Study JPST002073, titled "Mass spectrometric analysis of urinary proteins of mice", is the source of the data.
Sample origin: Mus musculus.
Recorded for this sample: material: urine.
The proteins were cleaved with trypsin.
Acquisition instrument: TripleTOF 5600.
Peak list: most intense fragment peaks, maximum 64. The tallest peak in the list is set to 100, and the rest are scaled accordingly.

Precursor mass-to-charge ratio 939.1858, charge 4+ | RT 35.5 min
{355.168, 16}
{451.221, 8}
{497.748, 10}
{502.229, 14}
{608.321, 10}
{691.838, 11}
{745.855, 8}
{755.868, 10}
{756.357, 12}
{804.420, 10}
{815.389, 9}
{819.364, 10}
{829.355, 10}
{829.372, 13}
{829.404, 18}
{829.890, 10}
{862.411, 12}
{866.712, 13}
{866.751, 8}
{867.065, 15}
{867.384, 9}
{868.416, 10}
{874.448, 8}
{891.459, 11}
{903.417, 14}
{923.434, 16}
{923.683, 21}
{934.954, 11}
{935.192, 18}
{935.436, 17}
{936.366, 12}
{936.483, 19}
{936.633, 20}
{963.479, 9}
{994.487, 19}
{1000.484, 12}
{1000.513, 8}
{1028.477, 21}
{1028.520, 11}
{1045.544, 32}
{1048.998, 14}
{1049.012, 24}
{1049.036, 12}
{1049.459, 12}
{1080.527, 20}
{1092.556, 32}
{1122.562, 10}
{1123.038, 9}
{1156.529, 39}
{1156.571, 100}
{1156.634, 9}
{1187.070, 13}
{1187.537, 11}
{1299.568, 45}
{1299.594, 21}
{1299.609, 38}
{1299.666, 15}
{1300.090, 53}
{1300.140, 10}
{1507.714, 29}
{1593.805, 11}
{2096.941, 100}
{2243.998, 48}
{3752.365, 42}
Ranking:
  KLC(+57.02)M(+15.99)AALSHQPQEFPTYVEPTNDEIC(+57.02)EAFRR - highly likely, 90%
PTMs: carbamidomethylation on C3, oxidation on M4 and carbamidomethylation on C26
Precursor error: -6.5 ppm
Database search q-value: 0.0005
Protein: Vitamin D-binding protein (Gc, P21614)
Organism: Mus musculus
Neutral mass: 3752.714 Da
Residues the ladder does not order: K1-L7, P11-Q12, T16-Y17, V18-E19, P20-D23, E24-R31
Matched peaks: 2096.941 (y17); 1156.571 (b10); 1300.090 (y21(2+) iso1); 2243.998 (y18); 1507.714 (y12); 1299.594 (y21(2+)); 1080.527 (y8); 829.404 (b14(2+)); 355.168 (internal PQE); 1048.998 (y17(2+)); 1187.070 (y19(2+)); 1000.484 (y16(2+)); 1028.520 (b9); 934.954 (precursor-NH3(4+)); 891.459 (b8); 1593.805 (b14-CH4SO); 755.868 (b13(2+)); 804.420 (b7); 868.416 (y14(2+)); 745.855 (y12-NH3(2+)); 1000.513 (a9); 866.751 (y21(3+))